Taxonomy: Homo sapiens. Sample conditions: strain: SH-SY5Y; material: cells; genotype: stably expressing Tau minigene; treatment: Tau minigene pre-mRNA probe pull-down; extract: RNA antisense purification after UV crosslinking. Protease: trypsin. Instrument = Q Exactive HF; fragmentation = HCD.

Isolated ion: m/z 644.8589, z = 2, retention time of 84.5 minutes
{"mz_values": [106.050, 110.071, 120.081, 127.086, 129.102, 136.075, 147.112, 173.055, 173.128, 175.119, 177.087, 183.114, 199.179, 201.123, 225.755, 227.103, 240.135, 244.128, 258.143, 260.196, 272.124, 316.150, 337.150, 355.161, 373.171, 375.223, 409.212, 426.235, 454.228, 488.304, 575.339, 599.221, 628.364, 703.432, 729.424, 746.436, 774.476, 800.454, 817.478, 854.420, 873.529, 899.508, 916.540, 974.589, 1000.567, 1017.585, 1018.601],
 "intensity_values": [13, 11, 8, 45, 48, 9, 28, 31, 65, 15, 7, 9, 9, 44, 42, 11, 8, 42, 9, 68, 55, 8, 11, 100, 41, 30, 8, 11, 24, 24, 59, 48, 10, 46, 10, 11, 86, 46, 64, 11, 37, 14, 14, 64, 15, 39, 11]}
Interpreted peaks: 355.16 [b4-H2O]; 260.20 [y2]; 173.13 [internal VT-CO]; 817.48 [y7]; 575.34 [y5]; 272.12 [b3]; 129.10 [y1-H2O]; 800.45 [y7-NH3]; 201.12 [internal VT]; 244.13 [a3]; 373.17 [b4]; 1017.59 [y9]; 173.06 [b2]; 375.22 [y3]; 147.11 [y1]; 488.30 [y4]; 454.23 [b5-H2O]; 1000.57 [y9-NH3]; 916.54 [y8]; 899.51 [y8-NH3]; 746.44 [y6]; 183.11 [internal VT-H2O]; 258.14 [internal GVT]; 240.14 [internal GVT-H2O]; 316.15 [internal SID]
Candidate sequences:
* DGVTVAK[Carbamyl]SIDLK (0.90)
Elemental formula: C55H97N15O20 | Precursor mass error: -0.1 ppm | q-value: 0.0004 | Source protein: 60 kDa heat shock protein, mitochondrial (HSPD1, P10809) | Species: Homo sapiens | Neutral mass: 1287.703 Da | Order not fixed by the main ion series: D1-G2